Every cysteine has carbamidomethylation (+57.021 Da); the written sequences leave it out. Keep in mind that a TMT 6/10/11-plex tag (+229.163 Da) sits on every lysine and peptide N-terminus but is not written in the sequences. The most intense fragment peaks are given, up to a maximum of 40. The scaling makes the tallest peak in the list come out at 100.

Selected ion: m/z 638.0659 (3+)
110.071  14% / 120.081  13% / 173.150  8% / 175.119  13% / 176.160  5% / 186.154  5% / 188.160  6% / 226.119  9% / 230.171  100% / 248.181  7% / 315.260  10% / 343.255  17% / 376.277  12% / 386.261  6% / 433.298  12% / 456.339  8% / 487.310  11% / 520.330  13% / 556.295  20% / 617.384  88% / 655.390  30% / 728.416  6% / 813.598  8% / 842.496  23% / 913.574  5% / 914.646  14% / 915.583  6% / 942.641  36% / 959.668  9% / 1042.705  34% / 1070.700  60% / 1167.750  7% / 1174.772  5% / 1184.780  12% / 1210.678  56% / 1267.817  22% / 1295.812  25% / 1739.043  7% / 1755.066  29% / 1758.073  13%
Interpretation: IIKEQPQPSGK, 99%
PTMs: only the fixed ones
Calculated monoisotopic mass: 1911.1762 Da
Error: -0.2 ppm
Share of listed intensity explained: 66%
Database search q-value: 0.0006
From protein: Proliferation marker protein Ki-67 (MKI67, P46013)
Protein positions: 550-560
Protein's organism: Homo sapiens
Measured neutral mass: 1911.176 Da
Labelled peaks:
226.119,int(QP)
230.171,intact tag
315.260,a1
343.255,b1
376.277,y1
433.298,y2
456.339,b2
487.310,int(KE)
520.330,y3
617.384,y4
728.416,y5-NH3
813.598,b3
842.496,y6
914.646,a4
942.641,b4
1042.705,a5
1070.700,b5
1167.750,b6
1267.817,a7
1295.812,b7

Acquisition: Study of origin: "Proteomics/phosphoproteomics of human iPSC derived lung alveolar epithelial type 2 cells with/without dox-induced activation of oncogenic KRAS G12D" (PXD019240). Species sampled: Homo sapiens. The sample: strain: iPSC line with NKX2-1 GFP and SFTPC tdTomato reporters; material: iPSC-derived alveolar epithelial type 2 cells; genotype: doxycycline-inducible KRAS G12D in AAVS1; extract: whole proteome; tmt mix: doxycycline vs vehicle. Proteolytic enzyme: trypsin. Data acquired on Q Exactive HF-X. Processing: isotope clusters collapsed and converted to charge 1; other peaks left as measured.